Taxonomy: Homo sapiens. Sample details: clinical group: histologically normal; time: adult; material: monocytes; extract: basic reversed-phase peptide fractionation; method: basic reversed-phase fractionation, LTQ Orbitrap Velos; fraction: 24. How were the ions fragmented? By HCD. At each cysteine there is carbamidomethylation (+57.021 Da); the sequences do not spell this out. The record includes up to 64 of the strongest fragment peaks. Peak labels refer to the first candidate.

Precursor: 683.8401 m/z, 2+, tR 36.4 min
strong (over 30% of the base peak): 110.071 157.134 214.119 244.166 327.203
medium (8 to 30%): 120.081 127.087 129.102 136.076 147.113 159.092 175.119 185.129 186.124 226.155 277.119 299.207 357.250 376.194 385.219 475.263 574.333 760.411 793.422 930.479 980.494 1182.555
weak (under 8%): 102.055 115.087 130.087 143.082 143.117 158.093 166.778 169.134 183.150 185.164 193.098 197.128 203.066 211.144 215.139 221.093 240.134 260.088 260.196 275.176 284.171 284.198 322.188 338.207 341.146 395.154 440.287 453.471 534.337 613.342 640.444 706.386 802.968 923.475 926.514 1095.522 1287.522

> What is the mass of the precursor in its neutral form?
1365.666 Da = 2 × (m/z − 1.00728).

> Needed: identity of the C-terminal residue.
R (arginine).

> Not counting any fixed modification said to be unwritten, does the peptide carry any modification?
No, there is none to report.

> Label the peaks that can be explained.
175.119 [y1], 376.194 [y3], 475.263 [y4], 574.333 [y5], 760.411 [y6], 923.475 [y7], 980.494 [y8], 1095.522 [y9], 1182.555 [y10], 185.129 [b2], 158.093 [y1-NH3], 157.134 [a2], 244.166 [a3], 260.088 [internal SDG], 136.076 [immonium Y], 159.092 [immonium W]

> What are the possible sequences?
{"ALSDGYWVVSNR": 0.99}

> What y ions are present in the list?
y1, y3, y4, y5, y6, y7, y8, y9 and y10.

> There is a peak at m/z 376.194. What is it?
m/z 376.194 is y3: the last 3 residues (SNR), charge 1+.